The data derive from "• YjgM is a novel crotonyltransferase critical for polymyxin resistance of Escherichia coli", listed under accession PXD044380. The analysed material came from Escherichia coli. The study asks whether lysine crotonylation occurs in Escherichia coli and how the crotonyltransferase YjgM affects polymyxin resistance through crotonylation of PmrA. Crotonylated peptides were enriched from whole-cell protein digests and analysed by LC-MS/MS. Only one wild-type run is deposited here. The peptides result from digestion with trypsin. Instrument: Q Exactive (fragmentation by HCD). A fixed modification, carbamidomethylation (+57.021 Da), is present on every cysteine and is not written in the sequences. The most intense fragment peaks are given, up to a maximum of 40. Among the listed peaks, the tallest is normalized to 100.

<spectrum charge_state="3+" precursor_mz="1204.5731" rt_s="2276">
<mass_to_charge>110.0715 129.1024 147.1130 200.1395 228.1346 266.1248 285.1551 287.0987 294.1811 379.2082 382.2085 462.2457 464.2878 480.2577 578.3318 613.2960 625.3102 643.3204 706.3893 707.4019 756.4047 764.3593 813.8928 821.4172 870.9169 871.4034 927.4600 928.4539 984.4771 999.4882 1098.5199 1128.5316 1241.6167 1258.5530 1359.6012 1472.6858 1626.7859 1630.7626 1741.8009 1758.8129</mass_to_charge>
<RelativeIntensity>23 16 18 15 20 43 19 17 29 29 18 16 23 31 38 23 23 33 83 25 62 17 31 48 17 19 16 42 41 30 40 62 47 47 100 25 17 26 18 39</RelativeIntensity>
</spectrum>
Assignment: AGHLTYLGDAEIGDNVNIGAGTITCNYDGANK[+42.0106]FK, high, 90%
Calculated mass: 3610.6998 Da; Precursor error: -0.7 ppm; Source protein: Bifunctional protein GlmU (glmU, P0ACC8); Protein's organism: Escherichia coli; Measured neutral mass: 3610.697 Da; Order not shown by the fragments: A1-H3, G8-D9, G13-N15, G19-A20, G21-T22, G29-A30
Marked peaks:
110.0715 → imm(H)
129.1024 → y1-H2O
147.1130 → y1
200.1395 → internal NI-CO
228.1346 → internal NI
266.1248 → b3
285.1551 → internal NK[+42.0106]
287.0987 → internal GDN
294.1811 → y2
379.2082 → b4
462.2457 → b5-H2O
464.2878 → y3
480.2577 → b5
578.3318 → y4
625.3102 → b6-H2O
643.3204 → b6
706.3893 → y6
756.4047 → b7
764.3593 → b15^2
813.8928 → b16^2
821.4172 → y7
870.9169 → b17^2
871.4034 → y16-NH3^2
927.4600 → b18^2
928.4539 → b9
984.4771 → y8
999.4882 → b10
1098.5199 → y9
1128.5316 → b11
1241.6167 → b12
1258.5530 → y10
1359.6012 → y11
1472.6858 → y12
1626.7859 → b16
1630.7626 → y14
1741.8009 → y16-NH3
1758.8129 → y16